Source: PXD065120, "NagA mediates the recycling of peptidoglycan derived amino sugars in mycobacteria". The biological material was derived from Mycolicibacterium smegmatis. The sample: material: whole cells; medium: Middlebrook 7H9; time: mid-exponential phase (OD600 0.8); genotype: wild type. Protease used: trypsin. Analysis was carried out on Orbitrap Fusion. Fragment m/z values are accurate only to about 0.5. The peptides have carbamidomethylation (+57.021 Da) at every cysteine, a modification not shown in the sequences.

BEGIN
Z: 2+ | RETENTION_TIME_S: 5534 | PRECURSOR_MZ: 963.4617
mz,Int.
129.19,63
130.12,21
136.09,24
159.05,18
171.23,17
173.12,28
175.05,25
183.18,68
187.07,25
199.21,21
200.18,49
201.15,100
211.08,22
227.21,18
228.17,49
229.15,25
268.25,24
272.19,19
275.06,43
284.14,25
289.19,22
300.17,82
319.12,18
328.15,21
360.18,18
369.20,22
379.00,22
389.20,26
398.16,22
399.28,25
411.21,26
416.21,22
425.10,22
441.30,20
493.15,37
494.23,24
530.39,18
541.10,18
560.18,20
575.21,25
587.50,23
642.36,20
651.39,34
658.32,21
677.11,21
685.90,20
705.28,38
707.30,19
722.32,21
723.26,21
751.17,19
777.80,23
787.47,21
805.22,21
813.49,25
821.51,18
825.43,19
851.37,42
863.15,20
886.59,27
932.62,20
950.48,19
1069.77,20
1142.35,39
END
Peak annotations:
289.19: y3
360.18: y4
651.39: y7
722.32: y8
851.37: y9
950.48: y10
201.15: b2
300.17: b3
399.28: b4
129.19: y1-H2O
200.18: y2-H2O
183.18: b2-H2O
173.12: a2
272.19: a3 or y3-NH3
Likeliest peptide: AEVVSFDDLVEAGSM[Oxidation]AAAK [confident]
Modified residues: oxidation on M15
Molecular formula: C82H132N20O31S
Calculated mass: 1924.9088 Da
Precursor error: +0.0 ppm
Intensity explained: 33%
Bond coverage: 9 of 18
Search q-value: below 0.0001
Species: Mycolicibacterium smegmatis
Observed mass: 1924.909 Da
Order taken from the database: A1-E2, S5-L9, G13-M15, A17-K19